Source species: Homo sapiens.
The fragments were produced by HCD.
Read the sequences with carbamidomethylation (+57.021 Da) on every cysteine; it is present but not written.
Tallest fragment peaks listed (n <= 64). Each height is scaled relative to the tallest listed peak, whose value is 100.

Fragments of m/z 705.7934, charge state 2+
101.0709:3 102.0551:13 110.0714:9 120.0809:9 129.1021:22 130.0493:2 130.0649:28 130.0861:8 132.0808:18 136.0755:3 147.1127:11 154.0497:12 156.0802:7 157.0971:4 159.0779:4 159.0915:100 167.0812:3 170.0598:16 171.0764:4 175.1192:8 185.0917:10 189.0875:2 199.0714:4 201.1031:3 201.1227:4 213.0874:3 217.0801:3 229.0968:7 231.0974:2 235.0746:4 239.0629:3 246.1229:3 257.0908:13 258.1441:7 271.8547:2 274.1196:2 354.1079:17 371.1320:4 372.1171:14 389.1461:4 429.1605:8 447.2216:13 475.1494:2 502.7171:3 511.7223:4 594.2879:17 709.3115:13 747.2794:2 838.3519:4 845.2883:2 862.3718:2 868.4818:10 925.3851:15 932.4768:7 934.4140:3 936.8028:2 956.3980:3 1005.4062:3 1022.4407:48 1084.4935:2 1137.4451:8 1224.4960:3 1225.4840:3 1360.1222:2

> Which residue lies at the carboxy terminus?
K (lysine).

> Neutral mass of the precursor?
From (m/z − 1.00728) × 2 we get 1409.572 Da.

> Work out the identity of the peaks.
y1 (147.1127), y4 (447.2216), y5 (594.2879), y6 (709.3115), y7 (838.3519), y8 (925.3851), y9 (1022.4407), y9 2+ (511.7223), y11 (1224.4960), b2 (274.1196), b3 (389.1461), y1-H2O (129.1021), y1-NH3 (130.0861), y2-H2O (258.1441), y9-NH3 (1005.4062), y9-H2O 2+ (502.7171), b3-H2O (371.1320), a2 (246.1229), PS-CO internal (157.0971), PS-H2O internal (167.0812), PS internal (185.0917), SE-CO internal (189.0875), SE-H2O internal (199.0714), DP internal (213.0874), SE internal (217.0801), DPSE internal (429.1605), imm(E) (102.0551), imm(F) (120.0809), imm(W) (159.0915)

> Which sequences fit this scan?
- WSDPSEDFGNEK, 99%

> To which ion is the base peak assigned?
Peak at m/z 159.0915, assigned imm(W): the immonium ion of tryptophan.

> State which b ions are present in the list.
b2 and b3.